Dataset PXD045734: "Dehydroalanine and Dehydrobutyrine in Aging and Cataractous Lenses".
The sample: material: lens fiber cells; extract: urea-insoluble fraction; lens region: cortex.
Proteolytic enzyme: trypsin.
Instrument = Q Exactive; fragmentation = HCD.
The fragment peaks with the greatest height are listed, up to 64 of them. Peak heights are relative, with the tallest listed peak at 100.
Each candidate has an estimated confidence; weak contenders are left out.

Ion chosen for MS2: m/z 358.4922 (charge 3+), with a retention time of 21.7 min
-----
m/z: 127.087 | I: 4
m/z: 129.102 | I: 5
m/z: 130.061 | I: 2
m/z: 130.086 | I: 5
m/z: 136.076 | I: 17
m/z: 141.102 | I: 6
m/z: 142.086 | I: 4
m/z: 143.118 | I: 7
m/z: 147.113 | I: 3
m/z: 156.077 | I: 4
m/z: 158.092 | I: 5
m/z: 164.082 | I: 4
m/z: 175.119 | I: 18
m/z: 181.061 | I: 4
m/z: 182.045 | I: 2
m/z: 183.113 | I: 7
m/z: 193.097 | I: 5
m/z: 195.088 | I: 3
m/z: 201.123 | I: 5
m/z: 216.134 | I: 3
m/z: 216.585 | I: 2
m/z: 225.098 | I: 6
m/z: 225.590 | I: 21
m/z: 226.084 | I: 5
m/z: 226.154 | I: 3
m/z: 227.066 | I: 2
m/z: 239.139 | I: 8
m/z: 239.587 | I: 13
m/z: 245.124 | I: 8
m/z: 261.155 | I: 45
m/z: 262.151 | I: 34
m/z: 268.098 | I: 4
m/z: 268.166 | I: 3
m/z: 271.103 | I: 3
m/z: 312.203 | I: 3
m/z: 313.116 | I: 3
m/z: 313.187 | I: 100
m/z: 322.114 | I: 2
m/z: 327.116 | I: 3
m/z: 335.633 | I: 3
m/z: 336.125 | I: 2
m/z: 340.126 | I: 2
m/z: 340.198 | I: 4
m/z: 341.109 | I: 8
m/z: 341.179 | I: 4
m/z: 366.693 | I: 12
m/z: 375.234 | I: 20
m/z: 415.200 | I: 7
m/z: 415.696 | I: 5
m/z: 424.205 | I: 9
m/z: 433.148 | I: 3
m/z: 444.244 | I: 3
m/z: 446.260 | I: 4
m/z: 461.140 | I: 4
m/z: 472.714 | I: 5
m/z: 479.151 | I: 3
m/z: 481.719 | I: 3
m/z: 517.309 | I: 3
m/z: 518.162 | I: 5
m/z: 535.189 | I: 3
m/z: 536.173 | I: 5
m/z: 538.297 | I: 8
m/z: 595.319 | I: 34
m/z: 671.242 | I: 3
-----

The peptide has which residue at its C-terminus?
R, arginine.

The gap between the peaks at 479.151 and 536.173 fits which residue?
Between the peaks lies a gap of 57.022, matching glycine (G), for which the residue mass is 57.021.

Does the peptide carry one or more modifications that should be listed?
Yes, namely cyclisation to pyroglutamate on the N-terminus.

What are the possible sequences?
{"[Gln->pyro-Glu]-QDDHGYISR": "99%"}

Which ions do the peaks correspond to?
175.12: y1 +R, 262.15: y2 +S, 375.23: y3 +I, 538.30: y4 +Y, 595.32: y5 +G, 366.69: y6++ +H, 424.21: y7++ +D, 481.72: y8++ +D, 227.07: b2 +[Gln->pyro-Glu]-QD, 479.15: b4 +DH, 536.17: b5 +G, 158.09: y1-NH3, 245.12: y2-NH3, 415.20: y7-H2O++, 415.70: y7-NH3++, 472.71: y8-H2O++, 461.14: b4-H2O, 518.16: b5-H2O, 136.08: imm Y